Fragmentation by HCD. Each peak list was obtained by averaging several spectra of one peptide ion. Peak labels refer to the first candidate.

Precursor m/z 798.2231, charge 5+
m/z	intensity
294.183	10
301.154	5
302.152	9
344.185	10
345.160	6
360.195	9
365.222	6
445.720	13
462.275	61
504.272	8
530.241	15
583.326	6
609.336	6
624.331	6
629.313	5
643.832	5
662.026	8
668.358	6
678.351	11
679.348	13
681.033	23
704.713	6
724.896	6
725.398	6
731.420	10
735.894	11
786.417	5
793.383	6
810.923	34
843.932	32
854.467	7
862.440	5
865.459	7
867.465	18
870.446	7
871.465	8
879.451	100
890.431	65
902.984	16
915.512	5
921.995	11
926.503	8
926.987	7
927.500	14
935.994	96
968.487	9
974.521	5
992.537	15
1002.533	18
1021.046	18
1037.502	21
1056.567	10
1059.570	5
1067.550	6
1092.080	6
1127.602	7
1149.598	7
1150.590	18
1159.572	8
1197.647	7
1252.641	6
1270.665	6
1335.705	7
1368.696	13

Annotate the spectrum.
294.183 y2
365.222 y3
462.275 y4
678.351 y6
793.383 y7
890.431 y8
445.720 y8^2
1037.502 y9
1150.590 y10
1335.705 y12
668.358 y12^2
724.896 y13^2
810.923 y15^2
867.465 y16^2
902.984 y17^2
1002.533 y20^2
1149.598 b12
643.832 b13^2
679.348 b14^2
735.894 b15^2
786.417 b16^2
843.932 b17^2
879.451 b18^2
935.994 b19^2
624.331 b19^3
992.537 b20^2
662.026 b20^3
1021.046 b21^2
681.033 b21^3
1056.567 b22^2
704.713 b22^3
1092.080 b23^2
1127.602 b24^2
870.446 b18-H2O^2
926.987 b19-H2O^2
725.398 y13^2 13C
927.500 b19-H2O^2 13C

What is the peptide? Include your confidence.
1. GLLAHSDGDVALHALTDALLGAAALGDIGKLFPDTDPAFK (confidence 0.99)

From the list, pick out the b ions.
b12, b13, b14, b15, b16, b17, b18, b19, b20, b21, b22, b23 and b24.